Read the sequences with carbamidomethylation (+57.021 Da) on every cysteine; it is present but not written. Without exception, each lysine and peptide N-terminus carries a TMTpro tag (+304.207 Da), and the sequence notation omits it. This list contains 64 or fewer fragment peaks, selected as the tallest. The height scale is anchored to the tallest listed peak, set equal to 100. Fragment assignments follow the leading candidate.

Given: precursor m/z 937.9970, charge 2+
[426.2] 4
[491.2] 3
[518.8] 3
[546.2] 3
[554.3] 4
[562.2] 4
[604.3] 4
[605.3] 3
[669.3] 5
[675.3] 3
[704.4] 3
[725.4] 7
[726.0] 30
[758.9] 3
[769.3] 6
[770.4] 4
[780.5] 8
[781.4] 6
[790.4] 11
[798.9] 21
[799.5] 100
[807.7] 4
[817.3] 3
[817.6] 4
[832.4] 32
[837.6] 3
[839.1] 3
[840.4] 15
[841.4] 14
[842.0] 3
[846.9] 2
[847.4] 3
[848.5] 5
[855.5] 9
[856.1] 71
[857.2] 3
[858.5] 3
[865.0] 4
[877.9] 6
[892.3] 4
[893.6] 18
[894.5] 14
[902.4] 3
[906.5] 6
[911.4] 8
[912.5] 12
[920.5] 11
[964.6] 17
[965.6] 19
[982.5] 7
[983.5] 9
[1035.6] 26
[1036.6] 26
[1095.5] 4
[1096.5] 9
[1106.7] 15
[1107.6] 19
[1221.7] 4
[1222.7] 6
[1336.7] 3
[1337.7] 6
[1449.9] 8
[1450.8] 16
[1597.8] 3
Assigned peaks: 426.2 is y3+ | 769.3 is y6+ | 840.4 is y7+ | 911.4 is y8+ | 982.5 is y9+ | 1095.5 is y10+ | 780.5 is b4+ | 893.6 is b5+ | 964.6 is b6+ | 1035.6 is b7+ | 1106.7 is b8+ | 1221.7 is b9+ | 1336.7 is b10+ | 1449.9 is b11+ | 781.4 is b4+ isotope
Best hit: FNTLLAAADDLM(ox)LF, probability 0.99
Modified residues: oxidation on M12 | Chemical formula: C80[13C]7H136N16[15N]2O25S | Mass error: -1.4 ppm | Bonds covered: 8 of 13 | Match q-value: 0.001

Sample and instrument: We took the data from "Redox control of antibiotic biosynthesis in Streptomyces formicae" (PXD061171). The sample derives from Streptomyces formicae. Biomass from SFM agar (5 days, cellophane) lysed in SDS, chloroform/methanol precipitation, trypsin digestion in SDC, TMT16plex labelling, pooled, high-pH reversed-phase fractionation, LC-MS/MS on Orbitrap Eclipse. Experimental condition: material: whole-cell biomass; medium: SFM agar; time: 5 days growth. The sample was digested using trypsin. Note that the data were acquired on Orbitrap Eclipse with CID fragmentation. Fragment tolerance: 0.5 m/z.